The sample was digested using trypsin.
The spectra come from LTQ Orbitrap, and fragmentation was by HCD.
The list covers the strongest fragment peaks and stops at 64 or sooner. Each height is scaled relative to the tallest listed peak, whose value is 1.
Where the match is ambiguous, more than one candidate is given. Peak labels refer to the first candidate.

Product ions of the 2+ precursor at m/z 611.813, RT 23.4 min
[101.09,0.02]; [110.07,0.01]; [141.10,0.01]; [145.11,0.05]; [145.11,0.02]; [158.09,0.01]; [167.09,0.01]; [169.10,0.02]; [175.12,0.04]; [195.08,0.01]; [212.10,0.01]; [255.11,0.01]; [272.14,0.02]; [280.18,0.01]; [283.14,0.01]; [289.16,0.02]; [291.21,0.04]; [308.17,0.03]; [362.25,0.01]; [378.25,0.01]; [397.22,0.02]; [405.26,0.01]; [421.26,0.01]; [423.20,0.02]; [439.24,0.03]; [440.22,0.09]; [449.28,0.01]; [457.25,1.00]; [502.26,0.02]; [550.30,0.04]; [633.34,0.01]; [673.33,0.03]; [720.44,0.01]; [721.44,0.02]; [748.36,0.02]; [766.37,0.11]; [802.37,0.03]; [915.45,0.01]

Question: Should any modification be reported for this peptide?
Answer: Yes, the following: an iTRAQ 4-plex tag on the N-terminus.

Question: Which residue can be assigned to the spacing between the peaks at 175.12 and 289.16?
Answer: Between the peaks lies a gap of 114.04, matching asparagine (N), for which the residue mass is 114.04.

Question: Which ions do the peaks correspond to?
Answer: y1 175.12, y2 289.16, y4 457.25, y6 673.33, y7 802.37, y8 915.45, b1 308.17, b2 421.26, b3 550.30, b5 766.37, y1-NH3 158.09, y2-NH3 272.14, y4-H2O 439.24, y4-NH3 440.22, b4-H2O 633.34, b5-H2O 748.36, a1 280.18, internal PA-CO 141.10, internal PA 169.10, internal PAN 283.14, intact tag 145.11

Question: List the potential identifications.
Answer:
1. [iTRAQ4plex]-YIETDPANR, 0.99

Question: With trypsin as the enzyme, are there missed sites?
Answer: No missed cleavages.

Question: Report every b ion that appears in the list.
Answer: b1, b2, b3 and b5.